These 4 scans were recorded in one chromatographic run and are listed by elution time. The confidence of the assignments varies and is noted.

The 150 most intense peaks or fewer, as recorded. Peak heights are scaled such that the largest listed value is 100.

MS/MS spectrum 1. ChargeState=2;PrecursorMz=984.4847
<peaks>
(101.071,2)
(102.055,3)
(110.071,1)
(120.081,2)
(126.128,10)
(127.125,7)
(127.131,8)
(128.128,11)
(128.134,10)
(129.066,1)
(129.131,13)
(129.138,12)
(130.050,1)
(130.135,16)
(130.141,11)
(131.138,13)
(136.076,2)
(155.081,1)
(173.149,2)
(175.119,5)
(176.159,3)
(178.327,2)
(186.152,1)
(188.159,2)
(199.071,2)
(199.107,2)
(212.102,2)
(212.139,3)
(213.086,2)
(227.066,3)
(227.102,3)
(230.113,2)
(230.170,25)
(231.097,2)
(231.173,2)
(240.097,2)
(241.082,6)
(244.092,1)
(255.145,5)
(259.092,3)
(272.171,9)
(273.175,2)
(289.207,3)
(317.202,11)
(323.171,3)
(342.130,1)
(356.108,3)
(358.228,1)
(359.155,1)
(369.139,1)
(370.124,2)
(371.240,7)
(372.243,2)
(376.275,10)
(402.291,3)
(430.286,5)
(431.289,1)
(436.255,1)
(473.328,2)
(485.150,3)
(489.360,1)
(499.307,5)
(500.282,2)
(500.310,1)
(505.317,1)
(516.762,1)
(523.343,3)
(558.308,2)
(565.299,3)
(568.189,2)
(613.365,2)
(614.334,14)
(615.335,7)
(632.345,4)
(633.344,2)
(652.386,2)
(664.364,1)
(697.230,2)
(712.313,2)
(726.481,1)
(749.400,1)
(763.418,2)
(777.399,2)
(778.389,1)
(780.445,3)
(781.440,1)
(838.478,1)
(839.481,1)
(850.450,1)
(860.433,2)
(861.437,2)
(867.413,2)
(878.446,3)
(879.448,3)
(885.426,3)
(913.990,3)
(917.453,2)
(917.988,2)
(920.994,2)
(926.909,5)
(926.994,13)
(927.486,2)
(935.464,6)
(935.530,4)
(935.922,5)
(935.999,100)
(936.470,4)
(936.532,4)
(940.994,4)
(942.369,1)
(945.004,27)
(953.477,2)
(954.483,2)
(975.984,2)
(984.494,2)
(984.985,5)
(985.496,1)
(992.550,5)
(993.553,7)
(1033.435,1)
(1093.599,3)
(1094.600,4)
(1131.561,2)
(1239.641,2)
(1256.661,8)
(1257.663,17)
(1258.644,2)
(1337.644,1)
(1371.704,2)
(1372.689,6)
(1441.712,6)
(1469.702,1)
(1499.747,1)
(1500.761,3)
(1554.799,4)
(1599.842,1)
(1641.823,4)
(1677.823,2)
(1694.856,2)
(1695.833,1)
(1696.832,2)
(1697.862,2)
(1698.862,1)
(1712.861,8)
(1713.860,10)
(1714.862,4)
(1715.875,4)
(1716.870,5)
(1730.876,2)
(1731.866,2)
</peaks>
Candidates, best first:
  [TMT6plex]-SLSDY[Phospho]TGPPQLQ[Deamidated]VPR	0.75
Neutral mass: 1966.955 Da
Peak identities:
m/z 101.07: imm Q
m/z 126.13: tag reporter
m/z 127.13: tag reporter
m/z 127.13: tag reporter
m/z 128.13: tag reporter
m/z 128.13: tag reporter
m/z 129.13: tag reporter
m/z 129.14: tag reporter
m/z 130.14: tag reporter
m/z 130.14: tag reporter
m/z 131.14: tag reporter
m/z 136.08: imm Y
m/z 175.12: y1
m/z 230.17: tag ion
m/z 231.17: tag ion M+1
m/z 255.15: y2-NH3
m/z 272.17: y2
m/z 273.18: y2 M+1
m/z 289.21: a1
m/z 317.20: b1
m/z 371.24: y3
m/z 372.24: y3 M+1
m/z 402.29: a2
m/z 430.29: b2
m/z 431.29: b2 M+1
m/z 499.31: b3-H2O
m/z 500.28: y4
m/z 500.31: b3-H2O M+1
m/z 613.37: y5
m/z 614.33: b4-H2O
m/z 615.34: b4-H2O M+1
m/z 632.35: b4
m/z 633.34: b4 M+1
m/z 838.48: y7
m/z 839.48: y7 M+1
m/z 935.53: y8
m/z 992.55: y9
m/z 1033.44: b7
m/z 1093.60: y10
m/z 1094.60: y10 M+1

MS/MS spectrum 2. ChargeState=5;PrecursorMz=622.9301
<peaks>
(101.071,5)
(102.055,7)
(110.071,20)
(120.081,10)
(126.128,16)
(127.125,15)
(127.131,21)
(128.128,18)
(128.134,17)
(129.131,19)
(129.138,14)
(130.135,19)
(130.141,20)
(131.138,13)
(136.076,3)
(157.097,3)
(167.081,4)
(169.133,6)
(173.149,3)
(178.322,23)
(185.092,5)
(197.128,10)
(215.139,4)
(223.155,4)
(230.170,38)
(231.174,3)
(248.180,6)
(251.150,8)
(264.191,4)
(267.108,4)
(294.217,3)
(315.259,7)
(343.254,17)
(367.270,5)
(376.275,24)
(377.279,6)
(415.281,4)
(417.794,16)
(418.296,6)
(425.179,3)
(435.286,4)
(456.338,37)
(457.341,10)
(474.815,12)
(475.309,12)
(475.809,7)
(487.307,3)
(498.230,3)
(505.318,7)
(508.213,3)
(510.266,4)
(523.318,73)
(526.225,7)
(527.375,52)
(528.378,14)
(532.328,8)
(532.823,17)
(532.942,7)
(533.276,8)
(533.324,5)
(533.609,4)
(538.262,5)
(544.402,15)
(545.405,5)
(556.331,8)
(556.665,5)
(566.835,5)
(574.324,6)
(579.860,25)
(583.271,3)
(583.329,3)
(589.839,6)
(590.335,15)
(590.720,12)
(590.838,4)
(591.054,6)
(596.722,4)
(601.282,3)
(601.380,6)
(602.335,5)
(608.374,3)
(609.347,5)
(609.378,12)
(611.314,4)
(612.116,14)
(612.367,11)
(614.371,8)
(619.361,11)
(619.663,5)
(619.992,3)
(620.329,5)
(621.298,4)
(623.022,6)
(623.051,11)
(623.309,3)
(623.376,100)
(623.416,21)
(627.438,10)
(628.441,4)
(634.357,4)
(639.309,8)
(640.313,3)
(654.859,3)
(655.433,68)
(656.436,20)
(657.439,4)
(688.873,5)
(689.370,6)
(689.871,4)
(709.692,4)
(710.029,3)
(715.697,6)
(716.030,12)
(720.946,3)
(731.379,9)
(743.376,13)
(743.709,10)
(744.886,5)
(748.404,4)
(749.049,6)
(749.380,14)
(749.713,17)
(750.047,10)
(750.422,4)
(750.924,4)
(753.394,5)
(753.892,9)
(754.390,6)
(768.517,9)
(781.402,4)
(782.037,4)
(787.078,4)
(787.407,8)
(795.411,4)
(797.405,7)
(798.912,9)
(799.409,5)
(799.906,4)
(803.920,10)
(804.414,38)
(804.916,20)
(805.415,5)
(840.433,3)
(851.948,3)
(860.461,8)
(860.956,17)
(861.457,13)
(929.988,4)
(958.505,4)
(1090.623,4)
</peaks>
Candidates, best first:
  [TMT6plex]-ILAQITGTEHLTES[Phospho]EN[Deamidated]DNTK[TMT6plex]K[TMT6plex]	0.50
  [TMT6plex]-ILAQITGTEHLTES[Phospho]ENDN[Deamidated]TK[TMT6plex]K[TMT6plex]	0.40
Neutral mass: 3109.614 Da
Peak identities (best match):
m/z 101.07: imm Q
m/z 102.06: imm E
m/z 110.07: imm H
m/z 126.13: tag reporter
m/z 127.13: tag reporter
m/z 127.13: tag reporter
m/z 128.13: tag reporter
m/z 128.13: tag reporter
m/z 129.13: tag reporter
m/z 129.14: tag reporter
m/z 130.14: tag reporter
m/z 130.14: tag reporter
m/z 131.14: tag reporter
m/z 230.17: tag ion
m/z 231.17: tag ion M+1
m/z 315.26: a1
m/z 343.25: b1
m/z 367.27: y2 2+
m/z 376.28: y1
m/z 377.28: y1 M+1
m/z 417.79: y3 2+
m/z 418.30: y3 2+ M+1
m/z 425.18: int GTEH
m/z 456.34: b2
m/z 457.34: b2 M+1
m/z 474.82: y4 2+
m/z 523.32: y5-H2O 2+
m/z 527.38: b3
m/z 528.38: b3 M+1
m/z 532.33: y5 2+
m/z 589.84: y6 2+
m/z 627.44: a4
m/z 628.44: a4 M+1
m/z 655.43: b4
m/z 656.44: b4 M+1
m/z 657.44: b4 M+2
m/z 688.87: y8-H3PO4 2+
m/z 689.37: y8-H3PO4 2+ M+1
m/z 689.87: y8-H3PO4 2+ M+2
m/z 753.39: y9-H3PO4 2+
m/z 768.52: b5
m/z 803.92: y10-H3PO4 2+
m/z 860.46: y11-H3PO4 2+

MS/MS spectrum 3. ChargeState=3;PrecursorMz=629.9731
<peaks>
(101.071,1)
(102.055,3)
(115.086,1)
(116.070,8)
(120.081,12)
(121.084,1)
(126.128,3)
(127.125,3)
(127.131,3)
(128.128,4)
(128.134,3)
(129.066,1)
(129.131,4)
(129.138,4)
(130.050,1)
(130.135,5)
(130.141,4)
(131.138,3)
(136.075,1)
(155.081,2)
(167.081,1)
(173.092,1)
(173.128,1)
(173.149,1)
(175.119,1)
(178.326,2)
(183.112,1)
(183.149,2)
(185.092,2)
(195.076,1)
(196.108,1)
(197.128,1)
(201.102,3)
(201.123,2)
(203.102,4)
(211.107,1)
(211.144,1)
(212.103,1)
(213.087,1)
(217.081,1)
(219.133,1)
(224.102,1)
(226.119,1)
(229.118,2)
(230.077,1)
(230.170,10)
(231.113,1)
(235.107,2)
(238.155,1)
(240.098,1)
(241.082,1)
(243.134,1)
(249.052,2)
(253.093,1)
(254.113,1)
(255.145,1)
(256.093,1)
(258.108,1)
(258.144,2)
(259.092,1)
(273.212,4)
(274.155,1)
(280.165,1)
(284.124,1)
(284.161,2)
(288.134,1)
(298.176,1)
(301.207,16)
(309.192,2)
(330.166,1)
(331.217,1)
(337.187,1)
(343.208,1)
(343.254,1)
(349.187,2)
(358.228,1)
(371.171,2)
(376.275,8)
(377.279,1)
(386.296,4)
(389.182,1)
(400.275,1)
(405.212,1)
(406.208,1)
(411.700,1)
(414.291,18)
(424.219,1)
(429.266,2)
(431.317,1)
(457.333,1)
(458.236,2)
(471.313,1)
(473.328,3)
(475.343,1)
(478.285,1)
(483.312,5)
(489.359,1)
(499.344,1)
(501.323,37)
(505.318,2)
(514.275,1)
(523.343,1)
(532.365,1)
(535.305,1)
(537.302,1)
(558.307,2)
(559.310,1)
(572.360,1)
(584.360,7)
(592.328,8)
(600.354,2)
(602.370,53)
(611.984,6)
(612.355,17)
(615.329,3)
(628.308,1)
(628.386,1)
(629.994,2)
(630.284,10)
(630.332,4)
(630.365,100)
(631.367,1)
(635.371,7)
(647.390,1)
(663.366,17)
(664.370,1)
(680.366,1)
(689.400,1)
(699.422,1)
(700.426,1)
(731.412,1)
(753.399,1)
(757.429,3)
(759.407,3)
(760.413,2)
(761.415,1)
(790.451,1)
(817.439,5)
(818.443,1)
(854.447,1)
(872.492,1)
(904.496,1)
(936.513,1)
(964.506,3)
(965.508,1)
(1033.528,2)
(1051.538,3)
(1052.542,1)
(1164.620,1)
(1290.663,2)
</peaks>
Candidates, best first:
  [TMT6plex]-TFGGAPGFSLGS[Phospho]PLSSP	0.85
  [TMT6plex]-TFGGAPGFSLGSPLS[Phospho]SP	0.10
Localization is not certain.
Mods: a TMT 6/10/11-plex tag on the N-terminus and phosphorylation on S12
Elemental formula: C80[13C]4H128N18[15N]O28P
Theoretical neutral mass: 1886.9018 Da
Precursor mass error: -2.3 ppm
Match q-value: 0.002
Neutral mass: 1886.897 Da
Peak identities (best match):
m/z 116.07: y1
m/z 120.08: imm F
m/z 121.08: imm F M+1
m/z 126.13: tag reporter
m/z 127.13: tag reporter
m/z 127.13: tag reporter
m/z 128.13: tag reporter
m/z 128.13: tag reporter
m/z 129.13: tag reporter
m/z 129.14: tag reporter
m/z 130.14: tag reporter
m/z 130.14: tag reporter
m/z 131.14: tag reporter
m/z 185.09: y2-H2O
m/z 203.10: y2
m/z 230.17: tag ion
m/z 331.22: b1
m/z 478.29: b2
m/z 535.31: b3
m/z 592.33: b4
m/z 635.37: a5
m/z 663.37: b5
m/z 664.37: b5 M+1
m/z 817.44: b7
m/z 818.44: b7 M+1
m/z 936.51: a8
m/z 964.51: b8
m/z 965.51: b8 M+1
m/z 1033.53: b9-H2O
m/z 1051.54: b9
m/z 1052.54: b9 M+1
m/z 1164.62: b10
m/z 1290.66: b12-H3PO4

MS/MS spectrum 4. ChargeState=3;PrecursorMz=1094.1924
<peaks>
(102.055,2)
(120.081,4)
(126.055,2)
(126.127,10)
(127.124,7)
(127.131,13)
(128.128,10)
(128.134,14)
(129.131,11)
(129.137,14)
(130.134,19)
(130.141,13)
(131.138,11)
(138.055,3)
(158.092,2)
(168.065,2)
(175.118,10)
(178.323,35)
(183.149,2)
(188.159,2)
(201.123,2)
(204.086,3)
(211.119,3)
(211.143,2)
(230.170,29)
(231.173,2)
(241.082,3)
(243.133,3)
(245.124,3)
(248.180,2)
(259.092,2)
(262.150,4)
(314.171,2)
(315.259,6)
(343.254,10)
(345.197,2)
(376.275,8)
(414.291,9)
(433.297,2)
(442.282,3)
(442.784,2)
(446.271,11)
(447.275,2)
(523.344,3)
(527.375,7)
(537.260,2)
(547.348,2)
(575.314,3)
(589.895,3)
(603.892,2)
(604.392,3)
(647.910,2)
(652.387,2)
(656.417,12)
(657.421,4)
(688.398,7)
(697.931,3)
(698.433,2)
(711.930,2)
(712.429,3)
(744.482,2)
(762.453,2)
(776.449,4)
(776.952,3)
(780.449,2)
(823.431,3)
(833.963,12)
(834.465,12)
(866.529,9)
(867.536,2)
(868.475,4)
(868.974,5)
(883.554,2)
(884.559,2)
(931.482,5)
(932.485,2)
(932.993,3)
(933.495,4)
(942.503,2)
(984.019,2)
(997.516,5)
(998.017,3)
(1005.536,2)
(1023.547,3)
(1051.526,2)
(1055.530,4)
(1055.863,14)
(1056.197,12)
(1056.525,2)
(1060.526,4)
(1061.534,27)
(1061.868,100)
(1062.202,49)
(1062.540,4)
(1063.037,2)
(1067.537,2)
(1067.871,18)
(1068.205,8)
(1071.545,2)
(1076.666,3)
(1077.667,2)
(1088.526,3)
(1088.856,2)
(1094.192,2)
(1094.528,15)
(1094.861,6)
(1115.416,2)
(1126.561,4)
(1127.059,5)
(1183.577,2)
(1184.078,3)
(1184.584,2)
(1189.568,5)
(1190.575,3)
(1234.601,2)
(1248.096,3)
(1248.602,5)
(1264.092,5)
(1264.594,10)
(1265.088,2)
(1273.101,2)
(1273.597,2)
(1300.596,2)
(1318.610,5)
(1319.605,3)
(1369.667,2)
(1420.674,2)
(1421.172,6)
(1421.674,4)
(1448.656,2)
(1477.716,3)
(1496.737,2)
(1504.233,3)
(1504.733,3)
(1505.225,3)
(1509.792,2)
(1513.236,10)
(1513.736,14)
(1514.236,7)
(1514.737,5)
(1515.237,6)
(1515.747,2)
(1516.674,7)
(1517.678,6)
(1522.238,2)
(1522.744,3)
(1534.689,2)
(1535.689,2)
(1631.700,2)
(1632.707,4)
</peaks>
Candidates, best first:
  [TMT6plex]-LALEARPLLS[Phospho]Q[Deamidated]EDSEEEENELEALSR	0.90
Mods: a TMT 6/10/11-plex tag on the N-terminus, phosphorylation on S10 and deamidation on Q11
Elemental formula: C132[13C]4H224N34[15N]O56P
Theoretical neutral mass: 3279.5598 Da
Precursor mass error: -1.4 ppm
Neutral mass: 3279.555 Da
Peak identities:
m/z 102.06: imm E
m/z 126.13: tag reporter
m/z 127.12: tag reporter
m/z 127.13: tag reporter
m/z 128.13: tag reporter
m/z 128.13: tag reporter
m/z 129.13: tag reporter
m/z 129.14: tag reporter
m/z 130.13: tag reporter
m/z 130.14: tag reporter
m/z 131.14: tag reporter
m/z 158.09: y1-NH3
m/z 175.12: y1
m/z 230.17: tag ion
m/z 231.17: tag ion M+1
m/z 245.12: y2-NH3
m/z 262.15: y2
m/z 314.17: int ALE
m/z 315.26: a1
m/z 343.25: b1
m/z 414.29: b2
m/z 442.28: b6 2+
m/z 442.78: b6 2+ M+1
m/z 446.27: y4
m/z 447.28: y4 M+1
m/z 527.38: b3
m/z 547.35: b8 2+
m/z 575.31: y5
m/z 603.89: b9 2+
m/z 604.39: b9 2+ M+1
m/z 656.42: b4
m/z 657.42: b4 M+1
m/z 688.40: y6
m/z 866.53: b6-NH3
m/z 867.54: b6-NH3 M+1
m/z 868.48: b14-H3PO4 2+
m/z 868.97: b14-H3PO4 2+ M+1
m/z 883.55: b6
m/z 884.56: b6 M+1
m/z 931.48: y8
m/z 932.49: y8 M+1
m/z 997.52: b16-H3PO4 2+
m/z 998.02: b16-H3PO4 2+ M+1
m/z 1060.53: y9
m/z 1061.53: precursor-H3PO4 3+
m/z 1061.87: precursor-H3PO4 3+ M+1
m/z 1062.20: precursor-H3PO4 3+ M+2
m/z 1062.54: precursor-H3PO4 3+ M+3
m/z 1076.67: b8-NH3
m/z 1077.67: b8-NH3 M+1
m/z 1088.53: precursor-NH3 3+
m/z 1088.86: precursor-NH3 3+ M+1
m/z 1094.19: precursor 3+
m/z 1126.56: b18-H3PO4 2+
m/z 1127.06: b18-H3PO4 2+ M+1
m/z 1183.58: b19-H3PO4 2+
m/z 1184.08: b19-H3PO4 2+ M+1
m/z 1184.58: b19-H3PO4 2+ M+2
m/z 1189.57: y10
m/z 1190.58: y10 M+1
m/z 1248.10: b20-H3PO4 2+
m/z 1248.60: b20-H3PO4 2+ M+1
m/z 1264.09: y22-H3PO4 2+
m/z 1264.59: y22-H3PO4 2+ M+1
m/z 1265.09: y22-H3PO4 2+ M+2
m/z 1300.60: y11-H2O
m/z 1318.61: y11
m/z 1319.61: y11 M+1
m/z 1420.67: y25-H3PO4 2+
m/z 1421.17: y25-H3PO4 2+ M+1
m/z 1421.67: y25-H3PO4 2+ M+2
m/z 1516.67: y13-H2O
m/z 1517.68: y13-H2O M+1
m/z 1534.69: y13
m/z 1535.69: y13 M+1
m/z 1631.70: y14-H2O
m/z 1632.71: y14-H2O M+1

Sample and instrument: Source species: Mus musculus. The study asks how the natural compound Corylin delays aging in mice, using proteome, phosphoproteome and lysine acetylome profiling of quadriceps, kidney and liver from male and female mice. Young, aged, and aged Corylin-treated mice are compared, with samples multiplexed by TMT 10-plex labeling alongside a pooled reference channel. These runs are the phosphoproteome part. Sample conditions: strain: C57BL/6J; material: quadriceps muscle; extract: TiO2 phosphopeptide enrichment (acetyl-lysine flow-through); sex: female; mixed groups: young, aged, aged + Corylin, pooled reference. Proteins were cut into peptides with trypsin. Spectra were acquired on Orbitrap Fusion Lumos.